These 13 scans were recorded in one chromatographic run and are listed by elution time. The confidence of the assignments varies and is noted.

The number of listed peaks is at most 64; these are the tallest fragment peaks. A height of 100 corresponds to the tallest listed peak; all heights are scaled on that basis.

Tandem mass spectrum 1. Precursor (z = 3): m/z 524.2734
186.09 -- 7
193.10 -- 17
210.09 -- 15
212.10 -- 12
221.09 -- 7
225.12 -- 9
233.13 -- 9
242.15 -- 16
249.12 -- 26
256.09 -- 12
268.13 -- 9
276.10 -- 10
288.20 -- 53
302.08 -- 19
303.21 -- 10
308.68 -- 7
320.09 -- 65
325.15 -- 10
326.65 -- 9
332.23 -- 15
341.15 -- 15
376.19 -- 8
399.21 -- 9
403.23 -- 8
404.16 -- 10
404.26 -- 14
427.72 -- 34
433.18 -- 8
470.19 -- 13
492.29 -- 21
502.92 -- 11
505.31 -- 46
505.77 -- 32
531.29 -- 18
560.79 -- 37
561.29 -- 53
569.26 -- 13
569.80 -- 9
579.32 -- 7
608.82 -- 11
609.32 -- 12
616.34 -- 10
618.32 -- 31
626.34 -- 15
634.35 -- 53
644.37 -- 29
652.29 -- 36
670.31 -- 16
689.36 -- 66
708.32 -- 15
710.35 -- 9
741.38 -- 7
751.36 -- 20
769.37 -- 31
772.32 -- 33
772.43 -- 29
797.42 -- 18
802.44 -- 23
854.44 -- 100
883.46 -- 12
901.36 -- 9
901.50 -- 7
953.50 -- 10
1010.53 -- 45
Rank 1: KN[Ammonia-loss]DEVTVIAGNDKGK
Certainty: 70%
Other candidates: none in contention
Interpreted peaks: 332.23 -> y3, 618.32 -> y6, 689.36 -> y7, 802.44 -> y8, 901.50 -> y9, 341.15 -> b3, 470.19 -> b4, 569.26 -> b5, 670.31 -> b6, 769.37 -> b7, 953.50 -> b9, 505.77 -> b10²⁺, 652.29 -> b6-H2O, 326.65 -> b6-H2O²⁺, 751.36 -> b7-H2O, 376.19 -> b7-H2O²⁺, 741.38 -> a7, 242.15 -> internal IAG

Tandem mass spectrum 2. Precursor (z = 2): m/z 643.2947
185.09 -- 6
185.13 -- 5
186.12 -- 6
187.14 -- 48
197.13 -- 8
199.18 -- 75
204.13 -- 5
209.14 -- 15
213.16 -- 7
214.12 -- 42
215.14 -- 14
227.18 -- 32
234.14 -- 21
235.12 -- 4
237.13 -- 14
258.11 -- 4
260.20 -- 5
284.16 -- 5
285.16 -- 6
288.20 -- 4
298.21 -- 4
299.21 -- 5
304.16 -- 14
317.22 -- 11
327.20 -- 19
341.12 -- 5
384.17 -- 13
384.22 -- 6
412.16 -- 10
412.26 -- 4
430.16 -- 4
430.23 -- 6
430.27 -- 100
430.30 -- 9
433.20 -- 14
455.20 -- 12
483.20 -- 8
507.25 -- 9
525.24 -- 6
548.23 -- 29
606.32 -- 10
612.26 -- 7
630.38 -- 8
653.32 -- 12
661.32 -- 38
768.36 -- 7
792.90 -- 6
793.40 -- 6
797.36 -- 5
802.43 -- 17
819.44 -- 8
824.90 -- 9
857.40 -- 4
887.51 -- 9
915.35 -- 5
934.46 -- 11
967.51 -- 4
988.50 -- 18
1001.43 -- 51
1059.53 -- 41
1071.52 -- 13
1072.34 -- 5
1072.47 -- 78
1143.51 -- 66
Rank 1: AAAAN[Ammonia-loss]GWIDEER
Certainty: 70%
Other candidates: none in contention
Interpreted peaks: 304.16 -> y2, 433.20 -> y3, 548.23 -> y4, 661.32 -> y5, 1001.43 -> y8, 1072.47 -> y9, 1143.51 -> y10, 214.12 -> b3, 285.16 -> b4, 186.12 -> a3, 341.12 -> internal N[Ammonia-loss]GW, 412.16 -> internal AN[Ammonia-loss]GW

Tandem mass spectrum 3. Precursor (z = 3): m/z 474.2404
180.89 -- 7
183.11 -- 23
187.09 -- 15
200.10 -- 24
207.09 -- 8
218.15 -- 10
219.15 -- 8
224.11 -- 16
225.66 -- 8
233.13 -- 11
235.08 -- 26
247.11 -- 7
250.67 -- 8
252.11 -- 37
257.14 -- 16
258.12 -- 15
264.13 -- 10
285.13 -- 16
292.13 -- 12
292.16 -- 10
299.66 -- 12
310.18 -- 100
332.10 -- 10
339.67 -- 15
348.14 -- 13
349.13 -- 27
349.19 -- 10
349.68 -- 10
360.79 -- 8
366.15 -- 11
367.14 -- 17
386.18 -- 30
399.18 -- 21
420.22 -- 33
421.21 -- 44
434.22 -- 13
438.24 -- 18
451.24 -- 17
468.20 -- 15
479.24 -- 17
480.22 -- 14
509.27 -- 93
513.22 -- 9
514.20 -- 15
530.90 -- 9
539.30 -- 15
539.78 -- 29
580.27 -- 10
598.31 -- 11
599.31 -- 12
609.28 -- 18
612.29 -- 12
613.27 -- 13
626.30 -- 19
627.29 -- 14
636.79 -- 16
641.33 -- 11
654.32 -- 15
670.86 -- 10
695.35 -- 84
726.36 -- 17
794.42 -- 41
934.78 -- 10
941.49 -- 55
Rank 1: LN[Deamidated]NHFVWAQYK
Certainty: 55%
Other candidates: LNN[Deamidated]HFVWAQYK (45%)
The peaks do not settle the modification site.
Interpreted peaks, taking the likeliest candidate: 310.18 -> y2, 438.24 -> y3, 509.27 -> y4, 695.35 -> y5, 794.42 -> y6, 941.49 -> y7, 539.78 -> y8²⁺, 654.32 -> y10²⁺, 480.22 -> b4, 627.29 -> b5, 726.36 -> b6, 292.16 -> y2-H2O, 420.22 -> y3-H2O, 421.21 -> y3-NH3, 339.67 -> y5-NH3²⁺, 609.28 -> b5-H2O, 200.10 -> internal AQ, 224.11 -> internal NH-CO, 252.11 -> internal NH, 257.14 -> internal HF-CO, 258.12 -> internal WA, 264.13 -> internal QY-CO, 285.13 -> internal HF, 292.13 -> internal QY, 367.14 -> internal N[Deamidated]NH, 386.18 -> internal WAQ, 399.18 -> internal NHF, 514.20 -> internal N[Deamidated]NHF

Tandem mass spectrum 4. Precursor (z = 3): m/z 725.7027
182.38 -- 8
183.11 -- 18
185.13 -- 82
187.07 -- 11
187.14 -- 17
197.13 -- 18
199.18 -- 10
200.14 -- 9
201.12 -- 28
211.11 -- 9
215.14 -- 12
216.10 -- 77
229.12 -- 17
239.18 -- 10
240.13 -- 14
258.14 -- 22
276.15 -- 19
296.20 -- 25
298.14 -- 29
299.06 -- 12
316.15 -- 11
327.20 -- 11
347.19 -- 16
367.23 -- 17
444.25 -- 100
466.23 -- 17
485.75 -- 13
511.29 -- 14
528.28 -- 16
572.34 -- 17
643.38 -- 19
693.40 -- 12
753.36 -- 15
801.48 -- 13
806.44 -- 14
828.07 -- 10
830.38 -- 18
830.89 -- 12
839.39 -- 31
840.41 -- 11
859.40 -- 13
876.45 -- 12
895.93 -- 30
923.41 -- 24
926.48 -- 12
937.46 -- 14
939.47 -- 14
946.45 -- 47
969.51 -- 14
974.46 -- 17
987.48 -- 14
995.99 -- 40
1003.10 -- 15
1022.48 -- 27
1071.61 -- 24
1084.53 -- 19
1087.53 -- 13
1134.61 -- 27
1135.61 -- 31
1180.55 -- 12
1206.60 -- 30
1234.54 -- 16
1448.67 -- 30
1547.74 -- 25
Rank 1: AIVTLGDGQTIDYYAKPAEK + a sodium ion in place of a proton (+21.982 Da) (site open)
Certainty: 90%
Other candidates: none in contention
Interpreted peaks: 276.15 -> y2, 347.19 -> y3, 444.25 -> y4, 572.34 -> y5, 643.38 -> y6, 806.44 -> y7, 969.51 -> y8, 1084.53 -> y9, 839.39 -> y15²⁺, 895.93 -> y16²⁺, 946.45 -> y17²⁺, 995.99 -> y18²⁺, 185.13 -> b2, 1206.60 -> b12, 258.14 -> y2-H2O, 830.38 -> y15-H2O²⁺, 987.48 -> y18-NH3²⁺, 367.23 -> b4-H2O, 183.11 -> internal VT-H2O, 187.14 -> internal TL-CO, 197.13 -> internal TL-H2O, 200.14 -> internal AK, 201.12 -> internal VT, 215.14 -> internal TL, 229.12 -> internal ID, 298.14 -> internal PAE

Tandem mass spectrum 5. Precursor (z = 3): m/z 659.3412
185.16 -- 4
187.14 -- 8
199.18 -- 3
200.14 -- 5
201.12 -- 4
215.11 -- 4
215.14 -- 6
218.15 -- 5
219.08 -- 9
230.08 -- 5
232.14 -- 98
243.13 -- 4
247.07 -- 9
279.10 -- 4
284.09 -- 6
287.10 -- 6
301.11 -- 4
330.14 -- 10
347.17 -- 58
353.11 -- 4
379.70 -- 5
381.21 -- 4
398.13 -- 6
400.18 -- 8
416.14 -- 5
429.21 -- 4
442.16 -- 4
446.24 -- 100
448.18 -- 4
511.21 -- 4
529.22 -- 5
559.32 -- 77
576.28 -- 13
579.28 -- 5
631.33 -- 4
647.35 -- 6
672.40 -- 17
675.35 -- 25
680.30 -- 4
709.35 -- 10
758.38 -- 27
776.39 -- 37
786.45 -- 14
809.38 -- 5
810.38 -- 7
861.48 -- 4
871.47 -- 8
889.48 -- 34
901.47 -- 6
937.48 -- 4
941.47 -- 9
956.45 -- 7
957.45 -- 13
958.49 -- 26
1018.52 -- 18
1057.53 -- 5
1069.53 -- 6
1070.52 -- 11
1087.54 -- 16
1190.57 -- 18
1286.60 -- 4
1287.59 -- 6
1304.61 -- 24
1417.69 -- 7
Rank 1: KFNGEVTIEGDNLIVN[Deamidated]GR
Certainty: 90%
Other candidates: none in contention
Mods: deamidation on N16; Backbone bonds with an ion: 12 of 17
Interpreted peaks: 232.14 -> y2, 347.17 -> y3, 446.24 -> y4, 559.32 -> y5, 672.40 -> y6, 786.45 -> y7, 901.47 -> y8, 958.49 -> y9, 1087.54 -> y10, 576.28 -> b5, 675.35 -> b6, 776.39 -> b7, 889.48 -> b8, 1018.52 -> b9, 1190.57 -> b11, 1304.61 -> b12, 1417.69 -> b13, 709.35 -> b13²⁺, 215.11 -> y2-NH3, 330.14 -> y3-NH3, 429.21 -> y4-NH3, 941.47 -> y9-NH3, 1069.53 -> y10-H2O, 1070.52 -> y10-NH3, 758.38 -> b7-H2O, 379.70 -> b7-H2O²⁺, 871.47 -> b8-H2O, 1057.53 -> b10-H2O, 1286.60 -> b12-H2O, 1287.59 -> b12-NH3, 647.35 -> a6, 861.48 -> a8, 187.14 -> internal TI-CO, 201.12 -> internal VT, 215.14 -> internal TI, 230.08 -> internal DN, 243.13 -> internal IE, 287.10 -> internal GDN, 301.11 -> internal NGE, 400.18 -> internal NGEV, 416.14 -> internal EGDN, 448.18 -> internal FNGE

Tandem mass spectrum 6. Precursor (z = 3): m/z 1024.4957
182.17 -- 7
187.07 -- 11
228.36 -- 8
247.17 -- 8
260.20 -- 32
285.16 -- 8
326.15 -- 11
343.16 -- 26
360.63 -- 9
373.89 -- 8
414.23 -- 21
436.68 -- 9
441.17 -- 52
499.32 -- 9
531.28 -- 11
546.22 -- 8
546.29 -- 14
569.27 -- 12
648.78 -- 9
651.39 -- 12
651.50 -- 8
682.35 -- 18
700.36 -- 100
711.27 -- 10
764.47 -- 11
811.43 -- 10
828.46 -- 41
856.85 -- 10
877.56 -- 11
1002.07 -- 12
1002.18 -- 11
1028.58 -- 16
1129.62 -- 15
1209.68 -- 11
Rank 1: VKGEIGNFM[Oxidation]AWYDYNHTTVKPGGNDIK selected as M+1
Certainty: 70%
Other candidates: VKGEIGNFMAW[Oxidation]YDYNHTTVKPGGNDIK selected as M+1 (15%)
The peaks do not settle the modification site.
Interpreted peaks, taking the likeliest candidate: 260.20 -> y2, 546.29 -> y5, 700.36 -> y7, 828.46 -> y8, 1028.58 -> y10, 1129.62 -> y11, 414.23 -> b4, 682.35 -> y7-H2O, 811.43 -> y8-NH3, 187.07 -> internal GE, 285.16 -> internal IGN, 326.15 -> internal PGGN, 343.16 -> internal NDI, 441.17 -> internal PGGND

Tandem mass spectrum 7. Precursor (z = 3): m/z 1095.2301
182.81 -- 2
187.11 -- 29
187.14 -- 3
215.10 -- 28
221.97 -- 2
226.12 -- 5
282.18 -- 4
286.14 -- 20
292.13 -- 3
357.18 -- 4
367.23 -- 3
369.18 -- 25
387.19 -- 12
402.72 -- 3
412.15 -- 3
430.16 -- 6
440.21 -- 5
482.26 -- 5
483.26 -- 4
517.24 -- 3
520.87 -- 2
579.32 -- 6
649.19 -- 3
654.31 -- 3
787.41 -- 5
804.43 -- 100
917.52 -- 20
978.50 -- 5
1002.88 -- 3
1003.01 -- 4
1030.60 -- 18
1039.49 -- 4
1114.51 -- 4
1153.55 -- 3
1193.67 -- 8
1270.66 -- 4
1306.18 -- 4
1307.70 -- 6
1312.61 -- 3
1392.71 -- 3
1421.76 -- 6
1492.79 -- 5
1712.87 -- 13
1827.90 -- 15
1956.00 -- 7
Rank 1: DVATLGDAGEVVTVKN[Deamidated]GYANNYLIPQGYAIR selected as M+1
Certainty: 90%
Other candidates: none in contention
Mods: deamidation on N16; Backbone bonds with an ion: 16 of 30
Interpreted peaks: 579.32 -> y5, 804.43 -> y7, 402.72 -> y7²⁺, 917.52 -> y8, 1030.60 -> y9, 1193.67 -> y10, 1307.70 -> y11, 1421.76 -> y12, 1492.79 -> y13, 1712.87 -> y15, 1827.90 -> y16, 1956.00 -> y17, 978.50 -> y17²⁺, 1270.66 -> y23²⁺, 1306.18 -> y24²⁺, 215.10 -> b2, 286.14 -> b3, 387.19 -> b4, 787.41 -> y7-NH3, 369.18 -> b4-H2O, 482.26 -> b5-H2O, 654.31 -> b7-H2O, 187.11 -> a2, 226.12 -> internal PQ, 292.13 -> internal GYA, 357.18 -> internal LGDA, 517.24 -> internal PQGYA

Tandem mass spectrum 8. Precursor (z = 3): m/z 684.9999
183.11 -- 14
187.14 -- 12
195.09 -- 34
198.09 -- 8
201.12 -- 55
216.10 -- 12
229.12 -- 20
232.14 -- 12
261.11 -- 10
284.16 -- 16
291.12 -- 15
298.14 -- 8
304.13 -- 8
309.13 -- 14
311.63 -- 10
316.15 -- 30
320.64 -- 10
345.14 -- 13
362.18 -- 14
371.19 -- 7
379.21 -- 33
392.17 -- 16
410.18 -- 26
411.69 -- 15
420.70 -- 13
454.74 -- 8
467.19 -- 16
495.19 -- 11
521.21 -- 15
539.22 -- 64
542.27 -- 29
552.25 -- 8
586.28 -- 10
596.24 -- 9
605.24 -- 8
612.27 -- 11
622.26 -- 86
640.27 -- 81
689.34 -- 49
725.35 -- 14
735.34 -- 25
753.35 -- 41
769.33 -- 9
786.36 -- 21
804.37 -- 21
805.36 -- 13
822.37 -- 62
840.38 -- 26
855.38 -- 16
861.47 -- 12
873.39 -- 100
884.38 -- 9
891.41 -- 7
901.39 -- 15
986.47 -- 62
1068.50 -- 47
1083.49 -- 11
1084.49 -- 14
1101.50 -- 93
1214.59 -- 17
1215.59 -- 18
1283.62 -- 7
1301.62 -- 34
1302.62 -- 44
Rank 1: no peptide assigned

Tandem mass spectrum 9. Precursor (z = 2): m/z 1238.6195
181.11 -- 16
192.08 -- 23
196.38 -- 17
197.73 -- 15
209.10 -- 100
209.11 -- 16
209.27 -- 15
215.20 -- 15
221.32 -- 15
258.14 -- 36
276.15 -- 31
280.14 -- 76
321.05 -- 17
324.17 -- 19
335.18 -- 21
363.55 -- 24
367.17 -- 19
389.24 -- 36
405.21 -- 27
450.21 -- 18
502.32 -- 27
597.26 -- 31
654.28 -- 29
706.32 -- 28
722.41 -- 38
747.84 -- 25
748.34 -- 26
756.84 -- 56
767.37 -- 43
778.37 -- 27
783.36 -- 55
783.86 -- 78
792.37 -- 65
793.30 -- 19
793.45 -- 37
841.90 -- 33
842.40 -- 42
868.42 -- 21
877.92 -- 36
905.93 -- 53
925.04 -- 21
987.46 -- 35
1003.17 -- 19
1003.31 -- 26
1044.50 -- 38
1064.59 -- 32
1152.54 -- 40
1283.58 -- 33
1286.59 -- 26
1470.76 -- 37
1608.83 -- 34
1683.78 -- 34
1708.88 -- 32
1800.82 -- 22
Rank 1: AHASTEGITHFMQTAVAGYLIEK selected as M+1
Certainty: 99%
Other candidates: none in contention
Mods: none; Backbone bonds with an ion: 19 of 22; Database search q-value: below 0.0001
Interpreted peaks: 276.15 -> y2, 389.24 -> y3, 502.32 -> y4, 722.41 -> y6, 793.45 -> y7, 1064.59 -> y10, 1470.76 -> y13, 1708.88 -> y15, 209.10 -> b2, 280.14 -> b3, 367.17 -> b4, 597.26 -> b6, 654.28 -> b7, 767.37 -> b8, 868.42 -> b9, 1152.54 -> b11, 1283.58 -> b12, 706.32 -> b13²⁺, 756.84 -> b14²⁺, 792.37 -> b15²⁺, 841.90 -> b16²⁺, 905.93 -> b18²⁺, 987.46 -> b19²⁺, 258.14 -> y2-H2O, 450.21 -> b5-H2O, 747.84 -> b14-H2O²⁺, 748.34 -> b14-NH3²⁺, 783.36 -> b15-H2O²⁺, 783.86 -> b15-NH3²⁺, 181.11 -> a2, 405.21 -> internal AGYL, 842.40 -> b16²⁺ iso1

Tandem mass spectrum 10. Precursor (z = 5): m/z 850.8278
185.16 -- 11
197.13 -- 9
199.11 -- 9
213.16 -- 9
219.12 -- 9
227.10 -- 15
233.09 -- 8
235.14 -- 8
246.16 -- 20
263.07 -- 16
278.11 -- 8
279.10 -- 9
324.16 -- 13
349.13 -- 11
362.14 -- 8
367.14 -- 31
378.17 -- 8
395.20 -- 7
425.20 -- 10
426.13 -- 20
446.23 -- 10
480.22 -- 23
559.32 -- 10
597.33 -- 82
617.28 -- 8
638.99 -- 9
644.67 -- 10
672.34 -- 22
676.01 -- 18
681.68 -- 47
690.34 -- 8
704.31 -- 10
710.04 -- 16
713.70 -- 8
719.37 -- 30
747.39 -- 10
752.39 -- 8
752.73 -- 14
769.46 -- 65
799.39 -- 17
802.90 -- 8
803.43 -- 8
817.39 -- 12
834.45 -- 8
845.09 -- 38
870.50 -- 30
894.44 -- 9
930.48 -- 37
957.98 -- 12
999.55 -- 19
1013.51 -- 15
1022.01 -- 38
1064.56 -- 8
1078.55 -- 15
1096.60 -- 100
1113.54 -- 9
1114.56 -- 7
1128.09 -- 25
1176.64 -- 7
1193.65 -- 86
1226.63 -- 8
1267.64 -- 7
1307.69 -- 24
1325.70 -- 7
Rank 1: NDHIHSILPTGHGLLHDGQIVYDM[Oxidation]VYNPPETPLLAEAR selected as M+1
Certainty: 98%
Other candidates: none in contention
Mods: oxidation on M24; Backbone bonds with an ion: 22 of 37; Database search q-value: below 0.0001
Interpreted peaks: 246.16 -> y2, 446.23 -> y4, 559.32 -> y5, 769.46 -> y7, 870.50 -> y8, 999.55 -> y9, 1096.60 -> y10, 1193.65 -> y11, 597.33 -> y11²⁺, 1307.69 -> y12, 367.14 -> b3, 480.22 -> b4, 617.28 -> b5, 704.31 -> b6, 817.39 -> b7, 930.48 -> b8, 690.34 -> b13²⁺, 803.43 -> b15²⁺, 957.98 -> b18²⁺, 638.99 -> b18³⁺, 1022.01 -> b19²⁺, 681.68 -> b19³⁺, 1078.55 -> b20²⁺, 719.37 -> b20³⁺, 1128.09 -> b21²⁺, 752.39 -> b21³⁺, 845.09 -> b23³⁺, 349.13 -> b3-H2O, 799.39 -> b7-H2O, 185.16 -> internal IV-CO, 199.11 -> internal PT, 213.16 -> internal IV, 227.10 -> internal PE, 263.07 -> internal DM[Oxidation], 278.11 -> internal YN, 279.10 -> internal YD, 324.16 -> internal PPE, 362.14 -> internal DM[Oxidation]V, 378.17 -> internal VYD, 425.20 -> internal PPET, 426.13 -> internal YDM[Oxidation], 752.73 -> b21³⁺ iso1

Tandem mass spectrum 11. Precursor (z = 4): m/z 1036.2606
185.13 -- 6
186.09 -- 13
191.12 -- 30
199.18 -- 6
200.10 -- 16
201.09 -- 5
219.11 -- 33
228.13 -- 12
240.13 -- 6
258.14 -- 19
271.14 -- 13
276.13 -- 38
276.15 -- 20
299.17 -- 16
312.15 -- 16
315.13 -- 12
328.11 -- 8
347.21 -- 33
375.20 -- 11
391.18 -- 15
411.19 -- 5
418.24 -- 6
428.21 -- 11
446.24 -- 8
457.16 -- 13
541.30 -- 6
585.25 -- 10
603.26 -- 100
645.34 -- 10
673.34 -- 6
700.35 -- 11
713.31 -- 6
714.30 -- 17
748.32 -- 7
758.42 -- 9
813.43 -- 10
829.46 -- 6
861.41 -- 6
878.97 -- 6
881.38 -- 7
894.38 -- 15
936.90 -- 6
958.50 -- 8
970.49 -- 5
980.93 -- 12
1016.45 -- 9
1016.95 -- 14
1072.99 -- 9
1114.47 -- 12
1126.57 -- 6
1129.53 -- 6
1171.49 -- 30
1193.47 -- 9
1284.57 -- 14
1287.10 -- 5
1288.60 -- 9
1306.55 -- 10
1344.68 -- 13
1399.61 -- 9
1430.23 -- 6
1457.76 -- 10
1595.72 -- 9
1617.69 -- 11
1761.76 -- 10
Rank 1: FAGVAQALAEKEELINAELIAAQGSPVDIGGYYQPDDEK with a sodium ion in place of a proton (+21.982 Da); the site is not settled
Certainty: 90%
Other candidates: none in contention
Interpreted peaks: 276.15 -> y2, 391.18 -> y3, 603.26 -> y5, 894.38 -> y7, 1114.47 -> y9, 1171.49 -> y10, 1284.57 -> y11, 1617.69 -> y14, 1761.76 -> y16, 881.38 -> y16²⁺, 980.93 -> y18²⁺, 1016.45 -> y19²⁺, 1072.99 -> y20²⁺, 1129.53 -> y21²⁺, 219.11 -> b2, 276.13 -> b3, 375.20 -> b4, 446.24 -> b5, 645.34 -> b7, 758.42 -> b8, 829.46 -> b9, 958.50 -> b10, 1344.68 -> b13, 1457.76 -> b14, 258.14 -> y2-H2O, 585.25 -> y5-H2O, 713.31 -> y6-H2O, 714.30 -> y6-NH3, 936.90 -> y17-NH3²⁺, 191.12 -> a2, 347.21 -> a4, 418.24 -> a5, 185.13 -> internal AL, 186.09 -> internal NA, 200.10 -> internal AQ, 201.09 -> internal AE, 228.13 -> internal IN, 271.14 -> internal AQA, 299.17 -> internal VAQ, 315.13 -> internal NAE, 328.11 -> internal PDD, 428.21 -> internal INAE, 457.16 -> internal PDDE, 1016.95 -> y19²⁺ iso1

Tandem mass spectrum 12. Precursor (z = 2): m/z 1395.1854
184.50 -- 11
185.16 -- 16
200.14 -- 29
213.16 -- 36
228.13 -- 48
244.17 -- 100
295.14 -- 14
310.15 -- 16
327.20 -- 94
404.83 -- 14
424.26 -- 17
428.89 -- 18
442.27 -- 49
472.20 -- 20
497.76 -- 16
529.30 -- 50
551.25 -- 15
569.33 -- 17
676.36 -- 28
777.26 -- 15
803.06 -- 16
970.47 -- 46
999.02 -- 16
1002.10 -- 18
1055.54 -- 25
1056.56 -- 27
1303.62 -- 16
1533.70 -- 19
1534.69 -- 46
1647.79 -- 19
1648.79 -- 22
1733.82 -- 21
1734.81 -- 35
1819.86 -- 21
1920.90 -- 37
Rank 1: VINLEDGKWSLTEFADYMFSPTPK selected as M+1
Certainty: 90%
Other candidates: none in contention
Mods: none; Backbone bonds with an ion: 11 of 23; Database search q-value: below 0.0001
Interpreted peaks: 244.17 -> y2, 442.27 -> y4, 529.30 -> y5, 676.36 -> y6, 970.47 -> y8, 1303.62 -> y11, 1533.70 -> y13, 1733.82 -> y15, 213.16 -> b2, 327.20 -> b3, 569.33 -> b5, 1055.54 -> b9, 424.26 -> y4-H2O, 185.16 -> a2, 200.14 -> internal IN-CO, 228.13 -> internal IN, 472.20 -> internal NLED, 1734.81 -> y15 iso1

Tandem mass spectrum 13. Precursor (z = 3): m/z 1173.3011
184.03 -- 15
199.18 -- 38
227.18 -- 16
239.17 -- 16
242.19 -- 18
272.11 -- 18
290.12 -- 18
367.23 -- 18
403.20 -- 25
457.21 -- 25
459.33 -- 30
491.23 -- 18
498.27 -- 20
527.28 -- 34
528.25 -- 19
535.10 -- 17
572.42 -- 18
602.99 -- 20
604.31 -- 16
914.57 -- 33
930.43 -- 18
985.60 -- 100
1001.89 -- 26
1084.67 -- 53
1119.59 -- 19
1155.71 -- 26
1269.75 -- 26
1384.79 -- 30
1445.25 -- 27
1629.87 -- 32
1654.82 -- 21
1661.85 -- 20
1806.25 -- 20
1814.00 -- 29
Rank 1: ILGTMLGGYNVKPMIDALSSADNAVAEAAALALKK selected as M+1
Certainty: 90%
Other candidates: none in contention
Mods: none; Backbone bonds with an ion: 12 of 34; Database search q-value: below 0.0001
Interpreted peaks: 459.33 -> y4, 572.42 -> y5, 914.57 -> y9, 985.60 -> y10, 1084.67 -> y11, 1155.71 -> y12, 1269.75 -> y13, 1384.79 -> y14, 1629.87 -> y17, 1814.00 -> y19, 227.18 -> b2, 1119.59 -> b11, 367.23 -> b4-H2O, 498.27 -> b5-H2O, 199.18 -> a2, 242.19 -> internal LK, 272.11 -> internal GTM-H2O, 290.12 -> internal GTM, 403.20 -> internal LGTM, 457.21 -> internal PMID, 528.25 -> internal PMIDA

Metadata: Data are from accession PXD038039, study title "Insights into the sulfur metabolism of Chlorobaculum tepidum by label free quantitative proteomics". Organism(s): Chlorobaculum tepidum TLS. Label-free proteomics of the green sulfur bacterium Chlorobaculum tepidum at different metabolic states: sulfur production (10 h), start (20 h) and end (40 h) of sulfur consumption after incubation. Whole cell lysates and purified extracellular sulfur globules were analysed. Conditions of this sample: material: whole cell lysate; time: 20 hours post incubation. The digestion used trypsin. How were the ions fragmented? By HCD.